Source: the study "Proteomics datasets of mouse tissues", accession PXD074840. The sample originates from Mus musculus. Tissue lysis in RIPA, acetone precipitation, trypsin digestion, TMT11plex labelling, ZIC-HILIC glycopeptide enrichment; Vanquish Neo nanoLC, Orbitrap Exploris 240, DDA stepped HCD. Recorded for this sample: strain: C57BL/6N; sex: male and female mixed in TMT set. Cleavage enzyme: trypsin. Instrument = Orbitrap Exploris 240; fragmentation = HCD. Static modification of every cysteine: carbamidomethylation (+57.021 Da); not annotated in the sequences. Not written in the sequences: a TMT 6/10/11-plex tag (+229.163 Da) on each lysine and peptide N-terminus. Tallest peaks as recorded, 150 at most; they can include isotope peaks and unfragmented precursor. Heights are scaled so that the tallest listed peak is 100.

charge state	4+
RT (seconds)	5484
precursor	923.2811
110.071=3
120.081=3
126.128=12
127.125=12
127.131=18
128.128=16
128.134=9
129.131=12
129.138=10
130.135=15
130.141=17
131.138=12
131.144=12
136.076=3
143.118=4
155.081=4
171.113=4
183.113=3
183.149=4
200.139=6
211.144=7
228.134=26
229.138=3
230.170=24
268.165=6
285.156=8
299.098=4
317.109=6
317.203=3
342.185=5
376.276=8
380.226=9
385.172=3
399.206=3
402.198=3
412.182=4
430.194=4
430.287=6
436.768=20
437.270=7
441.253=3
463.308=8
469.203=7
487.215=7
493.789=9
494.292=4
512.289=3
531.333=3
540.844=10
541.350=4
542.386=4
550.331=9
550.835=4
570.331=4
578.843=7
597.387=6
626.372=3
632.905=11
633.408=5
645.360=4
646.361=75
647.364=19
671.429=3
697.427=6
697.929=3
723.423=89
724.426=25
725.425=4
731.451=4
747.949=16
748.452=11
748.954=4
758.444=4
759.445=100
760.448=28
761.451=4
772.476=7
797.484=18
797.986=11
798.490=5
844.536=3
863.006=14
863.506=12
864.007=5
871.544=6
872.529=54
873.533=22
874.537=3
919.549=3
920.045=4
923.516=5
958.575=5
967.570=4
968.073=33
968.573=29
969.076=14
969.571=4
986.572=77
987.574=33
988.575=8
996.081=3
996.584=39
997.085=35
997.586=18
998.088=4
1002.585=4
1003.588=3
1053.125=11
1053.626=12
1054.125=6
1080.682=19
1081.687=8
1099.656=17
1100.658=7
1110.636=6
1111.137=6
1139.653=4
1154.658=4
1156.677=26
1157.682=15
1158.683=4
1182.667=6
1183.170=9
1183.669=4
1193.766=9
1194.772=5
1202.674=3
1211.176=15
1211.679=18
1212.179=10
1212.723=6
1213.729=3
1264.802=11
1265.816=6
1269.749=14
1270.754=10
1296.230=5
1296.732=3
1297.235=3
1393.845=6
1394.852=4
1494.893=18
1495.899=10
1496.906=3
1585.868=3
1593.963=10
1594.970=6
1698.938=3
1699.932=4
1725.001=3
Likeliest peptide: SITDIINIGIGGSDLGPLMVTEALKPYSK
Assignment confidence: 99%
Modified residues: only the fixed ones
Elemental formula: C158[13C]12H284N35[15N]3O49S
Precursor error: +0.5 ppm
Intensity explained: 88%
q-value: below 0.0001
Matched peaks:
- b_5, 759.45
- y_4, 723.42
- b_7, 986.57
- b_4, 646.36
- b_6, 872.53
- y_14++, 996.58
- y_14++ isotope, 997.09
- y_13++, 968.07
- b_7 isotope, 987.57
- y_13++ isotope, 968.57
- b_5 isotope, 760.45
- b_9, 1156.68
- internal IN, 228.13
- y_4 isotope, 724.43
- intact tag, 230.17
- b_6 isotope, 873.53
- b_4 isotope, 647.36
- y_5, 1080.68
- y_9, 1494.89
- y_10++, 797.48
- reporter ion, 127.13
- y_19++ isotope, 1211.68
- y_14++ 2nd isotope, 997.59
- reporter ion, 130.14
- b_8, 1099.66
- y_9++, 747.95
- reporter ion, 128.13
- y_19++, 1211.18
- b_9 isotope, 1157.68
- reporter ion, 130.14
- y_13++ 2nd isotope, 969.08
- y_11++, 863.01
- reporter ion, 126.13
- y_15++ isotope, 1053.63
- reporter ion, 127.13
- reporter ion, 131.14
- y_11++ isotope, 863.51
- reporter ion, 131.14
- reporter ion, 129.13
- y_9++ isotope, 748.45
- y_15++, 1053.13
- y_7, 1264.80
- y_10++ isotope, 797.99
- y_7++, 632.91
- reporter ion, 129.14
- y_9 isotope, 1495.90
- y_5++, 540.84
- y_10, 1593.96
- y_19++ 2nd isotope, 1212.18
- reporter ion, 128.13
- y_18++ isotope, 1183.17
- y_6, 1193.77
- y_5 isotope, 1081.69
- b_7 2nd isotope, 988.58
- internal NIG, 285.16
- y_2, 463.31
- y_1, 376.28
- b_8 isotope, 1100.66
- internal PL, 211.14
- y_16++, 1110.64
- internal IN-CO, 200.14
- internal GGSD, 317.11
- y_16++ isotope, 1111.14
- y_18++, 1182.67
- y_8, 1393.85
- y_8++, 697.43
- y_6++, 597.39
- y_10 isotope, 1594.97
- y_7 isotope, 1265.82
- b_2, 430.29
- y_15++ 2nd isotope, 1054.13
- internal LGP, 268.17
- y_21++, 1296.23
- y_7++ isotope, 633.41
- y_10++ 2nd isotope, 798.49
- internal PLM, 342.19
- y_11++ 2nd isotope, 864.01
- a_7, 958.58
- y_6 isotope, 1194.77
- y_8 isotope, 1394.85
- b_5 2nd isotope, 761.45
- internal IG-CO, 143.12
- y_4 2nd isotope, 725.43
- internal PL-CO, 183.15
- y_12++ isotope, 920.05
- y_5++ isotope, 541.35
- y_9++ 2nd isotope, 748.95
- b_9 2nd isotope, 1158.68
- internal GP, 155.08
- internal ALK, 542.39
- b_9-NH3, 1139.65
- y_13++ 3rd isotope, 969.57
- b_15 isotope, 1699.93
- y_18++ 2nd isotope, 1183.67
- a_5, 731.45
- internal IG, 171.11
- y_14++ 3rd isotope, 998.09
- y_11, 1725.00
- y_21++ 2nd isotope, 1297.24
- b_3, 531.33
- b_6 2nd isotope, 874.54
- y_9 2nd isotope, 1496.91
- y_12++, 919.55
- Y immonium, 136.08
- y_21++ isotope, 1296.73
- internal GPLM, 399.21
- b_15, 1698.94
- internal PLMV, 441.25
- y_3, 626.37
- a_6, 844.54
- y_8++ isotope, 697.93
- internal IN isotope, 229.14
- internal EALK, 671.43
- b_1, 317.20
- b_14, 1585.87